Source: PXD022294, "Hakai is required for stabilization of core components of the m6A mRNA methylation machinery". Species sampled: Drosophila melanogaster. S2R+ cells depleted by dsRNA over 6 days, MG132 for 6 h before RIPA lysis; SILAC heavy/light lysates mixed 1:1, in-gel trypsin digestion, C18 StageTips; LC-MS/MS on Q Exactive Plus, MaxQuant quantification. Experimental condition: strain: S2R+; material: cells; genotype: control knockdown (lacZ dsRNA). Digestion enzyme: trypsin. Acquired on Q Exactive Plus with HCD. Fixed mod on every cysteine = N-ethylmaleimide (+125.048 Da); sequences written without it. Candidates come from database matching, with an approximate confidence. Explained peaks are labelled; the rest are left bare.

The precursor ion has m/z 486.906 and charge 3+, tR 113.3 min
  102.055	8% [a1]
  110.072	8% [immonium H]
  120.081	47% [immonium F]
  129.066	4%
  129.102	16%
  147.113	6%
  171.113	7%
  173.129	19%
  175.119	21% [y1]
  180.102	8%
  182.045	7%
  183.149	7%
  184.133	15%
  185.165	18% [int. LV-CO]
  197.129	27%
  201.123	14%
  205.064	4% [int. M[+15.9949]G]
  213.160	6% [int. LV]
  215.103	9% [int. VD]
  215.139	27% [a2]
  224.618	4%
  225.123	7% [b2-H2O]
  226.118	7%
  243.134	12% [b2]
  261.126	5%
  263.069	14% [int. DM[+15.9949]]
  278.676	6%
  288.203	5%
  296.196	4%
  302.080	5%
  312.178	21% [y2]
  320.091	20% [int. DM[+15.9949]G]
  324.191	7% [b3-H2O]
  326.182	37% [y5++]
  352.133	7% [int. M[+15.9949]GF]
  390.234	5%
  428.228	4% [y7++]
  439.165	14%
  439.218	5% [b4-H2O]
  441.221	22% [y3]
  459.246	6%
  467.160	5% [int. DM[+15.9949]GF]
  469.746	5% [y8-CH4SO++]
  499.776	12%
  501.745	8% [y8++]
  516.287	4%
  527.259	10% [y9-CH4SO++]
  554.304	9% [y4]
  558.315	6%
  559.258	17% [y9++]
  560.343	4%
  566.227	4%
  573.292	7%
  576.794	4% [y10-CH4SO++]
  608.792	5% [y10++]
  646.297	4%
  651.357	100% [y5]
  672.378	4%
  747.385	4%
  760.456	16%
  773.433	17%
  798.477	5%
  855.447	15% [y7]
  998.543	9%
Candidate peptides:
* ELVDM[+15.9949]GFPIEHR (confidence 0.99)
Formula: C64H99N17O20S
Intensity explained: 63%
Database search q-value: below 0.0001
Organism: Drosophila melanogaster
Residues whose order the peaks leave open: E1-L2, G6-F7